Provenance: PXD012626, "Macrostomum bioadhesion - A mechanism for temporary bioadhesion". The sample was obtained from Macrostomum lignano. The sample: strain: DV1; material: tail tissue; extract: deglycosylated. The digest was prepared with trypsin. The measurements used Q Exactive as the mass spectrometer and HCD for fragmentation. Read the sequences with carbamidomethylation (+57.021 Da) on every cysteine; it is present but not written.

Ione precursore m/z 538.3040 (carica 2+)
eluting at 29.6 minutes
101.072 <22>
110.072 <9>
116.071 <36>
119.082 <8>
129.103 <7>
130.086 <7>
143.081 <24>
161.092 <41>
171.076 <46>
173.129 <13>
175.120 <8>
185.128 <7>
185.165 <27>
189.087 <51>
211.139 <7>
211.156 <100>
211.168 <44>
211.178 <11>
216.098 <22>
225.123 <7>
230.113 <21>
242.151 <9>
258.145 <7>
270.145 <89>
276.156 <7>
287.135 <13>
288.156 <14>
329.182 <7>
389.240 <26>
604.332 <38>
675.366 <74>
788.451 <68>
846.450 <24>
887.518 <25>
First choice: STVLASQLEK
Confidence: firm, 99%
Mods: none; Elemental formula: C46H82N12O17; Precursor mass error: +1.3 ppm; Matched intensity: 63%; Neutral mass: 1074.593 Da; Order taken from the database: S1-T2, S6-Q7, E9-K10
Marked peaks: immonium Q (101.072) | y1-H2O (129.103) | y1-NH3 (130.086) | a2 (161.092) | b2-H2O (171.076) | int(LA) (185.128) | b2 (189.087) | int(SQ) (216.098) | int(QL) (242.151) | y2-H2O (258.145) | b3-H2O (270.145) | y2 (276.156) | int(ASQ) (287.135) | b3 (288.156) | y6-H2O^2 (329.182) | y3 (389.240) | y5 (604.332) | y6 (675.366) | y7 (788.451) | y8 (887.518)